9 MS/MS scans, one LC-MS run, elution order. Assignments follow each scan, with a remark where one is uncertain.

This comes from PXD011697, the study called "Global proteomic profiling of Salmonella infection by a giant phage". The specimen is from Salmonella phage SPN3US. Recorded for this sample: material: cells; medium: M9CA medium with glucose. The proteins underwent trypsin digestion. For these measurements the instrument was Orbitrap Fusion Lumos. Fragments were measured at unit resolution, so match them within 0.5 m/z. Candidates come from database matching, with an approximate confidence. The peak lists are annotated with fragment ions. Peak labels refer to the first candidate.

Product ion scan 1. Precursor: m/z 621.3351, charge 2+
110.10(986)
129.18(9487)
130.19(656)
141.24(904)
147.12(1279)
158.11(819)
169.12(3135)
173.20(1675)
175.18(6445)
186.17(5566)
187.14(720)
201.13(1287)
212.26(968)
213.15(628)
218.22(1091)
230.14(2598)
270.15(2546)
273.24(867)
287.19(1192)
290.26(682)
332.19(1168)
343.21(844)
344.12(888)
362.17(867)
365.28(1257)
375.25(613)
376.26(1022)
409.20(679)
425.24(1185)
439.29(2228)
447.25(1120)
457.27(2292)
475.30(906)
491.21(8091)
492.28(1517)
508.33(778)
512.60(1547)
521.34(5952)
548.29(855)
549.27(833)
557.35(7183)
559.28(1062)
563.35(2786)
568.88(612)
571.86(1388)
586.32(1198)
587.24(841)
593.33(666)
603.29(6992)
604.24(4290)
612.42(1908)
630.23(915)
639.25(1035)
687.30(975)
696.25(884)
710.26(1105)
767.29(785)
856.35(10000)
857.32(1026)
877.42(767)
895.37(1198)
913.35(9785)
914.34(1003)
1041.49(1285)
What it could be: no peptide assigned

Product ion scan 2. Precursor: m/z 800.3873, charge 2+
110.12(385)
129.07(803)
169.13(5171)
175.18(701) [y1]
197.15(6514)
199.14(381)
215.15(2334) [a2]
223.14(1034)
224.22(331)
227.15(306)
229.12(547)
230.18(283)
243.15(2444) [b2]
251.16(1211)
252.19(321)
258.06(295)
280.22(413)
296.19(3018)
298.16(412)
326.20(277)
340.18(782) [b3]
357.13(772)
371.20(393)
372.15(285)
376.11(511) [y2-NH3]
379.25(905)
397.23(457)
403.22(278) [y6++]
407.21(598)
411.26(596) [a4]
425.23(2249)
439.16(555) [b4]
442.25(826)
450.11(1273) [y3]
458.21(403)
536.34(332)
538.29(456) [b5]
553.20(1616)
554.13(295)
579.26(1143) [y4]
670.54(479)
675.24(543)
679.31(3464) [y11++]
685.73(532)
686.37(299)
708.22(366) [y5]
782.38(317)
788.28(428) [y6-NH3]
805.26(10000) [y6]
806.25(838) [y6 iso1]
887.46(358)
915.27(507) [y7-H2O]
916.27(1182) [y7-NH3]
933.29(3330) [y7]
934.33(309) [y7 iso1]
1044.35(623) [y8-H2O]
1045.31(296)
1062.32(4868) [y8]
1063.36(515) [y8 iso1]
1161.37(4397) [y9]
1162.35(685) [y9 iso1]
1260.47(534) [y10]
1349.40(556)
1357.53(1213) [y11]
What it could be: {"IEPVVEQPEEGW[+31.9898]R": "highly likely, 90%"}
Formula: C70H106N18O25
Stretches of unproven order: I1-E2, G11-W12

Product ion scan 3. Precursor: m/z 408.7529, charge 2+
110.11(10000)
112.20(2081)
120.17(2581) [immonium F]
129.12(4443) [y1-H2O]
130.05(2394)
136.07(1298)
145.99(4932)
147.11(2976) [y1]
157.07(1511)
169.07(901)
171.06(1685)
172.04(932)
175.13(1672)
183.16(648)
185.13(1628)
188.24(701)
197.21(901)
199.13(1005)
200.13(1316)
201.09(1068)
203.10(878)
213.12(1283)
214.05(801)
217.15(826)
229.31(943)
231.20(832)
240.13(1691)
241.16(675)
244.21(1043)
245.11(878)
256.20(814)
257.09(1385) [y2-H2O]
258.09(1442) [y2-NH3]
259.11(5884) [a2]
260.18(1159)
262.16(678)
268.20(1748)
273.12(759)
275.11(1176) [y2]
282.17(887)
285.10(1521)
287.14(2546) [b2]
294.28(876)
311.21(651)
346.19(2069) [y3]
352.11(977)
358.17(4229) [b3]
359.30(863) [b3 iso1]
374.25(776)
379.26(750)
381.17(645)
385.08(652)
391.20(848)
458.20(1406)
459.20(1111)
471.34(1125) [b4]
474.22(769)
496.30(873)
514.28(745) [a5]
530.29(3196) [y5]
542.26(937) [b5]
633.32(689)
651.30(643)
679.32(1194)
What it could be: {"[+26.0157]-IFALAQK": "highly likely, 90%"}
Stretches of unproven order: I1-F2

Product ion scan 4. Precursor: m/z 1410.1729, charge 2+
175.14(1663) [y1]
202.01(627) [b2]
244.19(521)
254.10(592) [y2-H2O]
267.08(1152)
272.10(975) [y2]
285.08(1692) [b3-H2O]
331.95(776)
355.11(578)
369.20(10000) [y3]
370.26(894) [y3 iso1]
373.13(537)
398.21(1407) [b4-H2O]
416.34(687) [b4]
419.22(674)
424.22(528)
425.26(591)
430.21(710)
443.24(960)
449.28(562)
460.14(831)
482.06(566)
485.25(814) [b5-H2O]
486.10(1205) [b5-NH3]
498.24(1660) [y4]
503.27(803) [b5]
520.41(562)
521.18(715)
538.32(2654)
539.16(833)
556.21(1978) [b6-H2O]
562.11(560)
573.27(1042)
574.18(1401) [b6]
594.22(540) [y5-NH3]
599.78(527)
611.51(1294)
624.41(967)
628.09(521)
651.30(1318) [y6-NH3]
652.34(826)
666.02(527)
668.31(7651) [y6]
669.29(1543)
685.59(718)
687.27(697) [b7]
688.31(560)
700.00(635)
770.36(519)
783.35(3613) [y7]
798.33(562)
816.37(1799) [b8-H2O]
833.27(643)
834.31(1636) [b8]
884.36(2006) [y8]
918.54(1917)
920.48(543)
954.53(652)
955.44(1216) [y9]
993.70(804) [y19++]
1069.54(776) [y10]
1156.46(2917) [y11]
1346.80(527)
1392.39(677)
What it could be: {"NSTLSALM[+15.9949]PSETSSQISNATN[+0.9840]GIEPPR": "almost certain, 98%"}
Formula: C115H191N33O47S
Stretches of unproven order: N1-S2, T3-L4, P9-I16, G22-I23

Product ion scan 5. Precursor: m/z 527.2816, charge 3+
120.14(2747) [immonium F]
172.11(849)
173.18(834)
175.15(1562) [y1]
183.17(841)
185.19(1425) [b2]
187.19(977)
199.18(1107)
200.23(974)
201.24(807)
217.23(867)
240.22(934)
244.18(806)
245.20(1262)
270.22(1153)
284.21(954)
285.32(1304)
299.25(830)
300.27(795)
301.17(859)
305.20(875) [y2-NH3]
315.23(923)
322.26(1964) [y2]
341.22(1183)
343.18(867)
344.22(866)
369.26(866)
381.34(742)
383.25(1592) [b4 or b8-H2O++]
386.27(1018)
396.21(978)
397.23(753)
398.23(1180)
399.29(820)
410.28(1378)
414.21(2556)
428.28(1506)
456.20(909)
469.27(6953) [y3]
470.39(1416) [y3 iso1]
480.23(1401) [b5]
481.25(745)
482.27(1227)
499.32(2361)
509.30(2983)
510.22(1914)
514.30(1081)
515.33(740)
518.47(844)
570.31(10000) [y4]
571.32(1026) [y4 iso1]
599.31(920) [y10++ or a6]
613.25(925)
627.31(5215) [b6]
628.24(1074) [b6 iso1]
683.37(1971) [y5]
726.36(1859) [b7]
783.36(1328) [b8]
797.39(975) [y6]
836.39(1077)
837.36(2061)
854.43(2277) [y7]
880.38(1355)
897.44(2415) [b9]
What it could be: {"IATD[-18.0106]PFVGNLTFFR": "about even, 60%", "IAT[-18.0106]DPFVGNLTFFR": "less likely, 30%"}

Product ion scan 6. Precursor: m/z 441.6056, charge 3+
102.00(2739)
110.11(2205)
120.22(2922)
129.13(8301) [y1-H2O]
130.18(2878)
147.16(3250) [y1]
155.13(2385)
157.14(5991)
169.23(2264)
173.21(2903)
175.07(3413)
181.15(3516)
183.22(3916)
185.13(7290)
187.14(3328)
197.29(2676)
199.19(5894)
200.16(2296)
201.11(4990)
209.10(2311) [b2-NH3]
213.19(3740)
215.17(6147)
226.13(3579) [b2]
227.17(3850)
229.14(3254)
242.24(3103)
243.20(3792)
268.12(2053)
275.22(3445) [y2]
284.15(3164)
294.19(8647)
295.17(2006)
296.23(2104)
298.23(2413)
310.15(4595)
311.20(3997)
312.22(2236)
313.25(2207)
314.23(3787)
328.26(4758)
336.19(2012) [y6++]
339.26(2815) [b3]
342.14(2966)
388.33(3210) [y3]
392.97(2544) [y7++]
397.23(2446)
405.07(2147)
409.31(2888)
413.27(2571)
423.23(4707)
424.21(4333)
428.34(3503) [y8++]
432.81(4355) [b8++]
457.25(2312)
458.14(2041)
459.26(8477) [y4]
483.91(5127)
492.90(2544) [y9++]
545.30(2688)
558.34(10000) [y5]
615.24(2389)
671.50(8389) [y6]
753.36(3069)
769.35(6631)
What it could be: {"E[-18.0106]NLEALLVALKK": "more likely than not, 75%", "ENLE[-18.0106]ALLVALKK": "less likely, 10%"}

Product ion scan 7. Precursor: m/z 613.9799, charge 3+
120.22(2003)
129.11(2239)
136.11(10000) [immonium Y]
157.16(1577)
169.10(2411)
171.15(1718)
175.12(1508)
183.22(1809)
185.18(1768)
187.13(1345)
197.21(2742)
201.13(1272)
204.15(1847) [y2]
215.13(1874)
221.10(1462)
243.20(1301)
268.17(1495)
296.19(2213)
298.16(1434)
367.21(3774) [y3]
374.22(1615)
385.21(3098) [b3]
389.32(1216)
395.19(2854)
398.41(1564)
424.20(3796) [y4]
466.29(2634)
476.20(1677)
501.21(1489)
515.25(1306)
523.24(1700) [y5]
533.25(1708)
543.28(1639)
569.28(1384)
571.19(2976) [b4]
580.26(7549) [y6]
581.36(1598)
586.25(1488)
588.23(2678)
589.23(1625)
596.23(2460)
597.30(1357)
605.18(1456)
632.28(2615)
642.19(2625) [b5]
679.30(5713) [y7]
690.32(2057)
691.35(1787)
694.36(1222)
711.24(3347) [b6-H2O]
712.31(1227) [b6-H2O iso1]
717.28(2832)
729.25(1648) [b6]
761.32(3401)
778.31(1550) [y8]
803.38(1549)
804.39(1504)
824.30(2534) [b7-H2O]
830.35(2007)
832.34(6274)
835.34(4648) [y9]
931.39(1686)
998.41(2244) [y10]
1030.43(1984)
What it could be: {"[+42.0106]-LNDWASIYGVVGVGYGK": "highly likely, 85%"}
Formula: C86H126N20O25
Stretches of unproven order: L1-D3, G16-K17

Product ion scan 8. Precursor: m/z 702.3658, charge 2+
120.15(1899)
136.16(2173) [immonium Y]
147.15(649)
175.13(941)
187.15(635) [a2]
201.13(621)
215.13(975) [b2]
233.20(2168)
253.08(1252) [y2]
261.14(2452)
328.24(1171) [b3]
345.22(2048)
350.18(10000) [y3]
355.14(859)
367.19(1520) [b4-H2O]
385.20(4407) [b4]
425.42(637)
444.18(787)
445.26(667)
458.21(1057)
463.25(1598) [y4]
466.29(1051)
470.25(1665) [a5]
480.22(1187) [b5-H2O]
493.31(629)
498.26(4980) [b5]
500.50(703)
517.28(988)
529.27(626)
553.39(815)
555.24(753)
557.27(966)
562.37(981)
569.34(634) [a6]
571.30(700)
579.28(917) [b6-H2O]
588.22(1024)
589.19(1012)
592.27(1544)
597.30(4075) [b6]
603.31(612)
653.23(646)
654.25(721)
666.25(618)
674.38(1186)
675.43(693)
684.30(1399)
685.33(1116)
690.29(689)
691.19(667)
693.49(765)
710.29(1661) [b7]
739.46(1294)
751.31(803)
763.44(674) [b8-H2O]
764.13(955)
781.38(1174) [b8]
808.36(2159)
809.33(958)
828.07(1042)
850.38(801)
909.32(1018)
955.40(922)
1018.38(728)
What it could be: {"[+42.0106]-GDLGLVIAC[+57.0215]LPYA": "highly likely, 90%"}
Formula: C64H102N14O19S
Stretches of unproven order: G1-D2, Y12-A13

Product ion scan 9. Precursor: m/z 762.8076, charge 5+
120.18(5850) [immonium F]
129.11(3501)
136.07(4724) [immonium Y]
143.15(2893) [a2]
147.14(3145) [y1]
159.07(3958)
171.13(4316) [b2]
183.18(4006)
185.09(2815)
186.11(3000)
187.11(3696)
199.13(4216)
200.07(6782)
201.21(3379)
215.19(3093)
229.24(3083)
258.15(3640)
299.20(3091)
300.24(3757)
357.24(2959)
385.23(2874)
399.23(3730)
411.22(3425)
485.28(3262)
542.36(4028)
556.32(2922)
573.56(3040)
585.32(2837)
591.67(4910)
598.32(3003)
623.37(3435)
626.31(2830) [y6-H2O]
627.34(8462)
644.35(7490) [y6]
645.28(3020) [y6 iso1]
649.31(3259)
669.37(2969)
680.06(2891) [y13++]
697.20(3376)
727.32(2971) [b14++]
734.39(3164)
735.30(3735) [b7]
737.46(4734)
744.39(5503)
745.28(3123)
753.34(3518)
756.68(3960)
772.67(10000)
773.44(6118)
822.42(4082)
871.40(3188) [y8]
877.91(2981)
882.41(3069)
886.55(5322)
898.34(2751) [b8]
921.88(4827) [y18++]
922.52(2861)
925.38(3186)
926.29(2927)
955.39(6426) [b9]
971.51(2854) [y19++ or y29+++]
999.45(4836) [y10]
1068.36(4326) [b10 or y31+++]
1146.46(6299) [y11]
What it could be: {"VAALHDQYGINAAQSAQEVAQVADIVFGAVKPGIMVK via the M+1 peak": "almost certain, 98%"}
Formula: C170H274N46O51S
Stretches of unproven order: V1-A2, A3-Q7, I10-Q14, S15-V19, A20-D24, I25-V26, G28-A29, V30-K31, P32-V36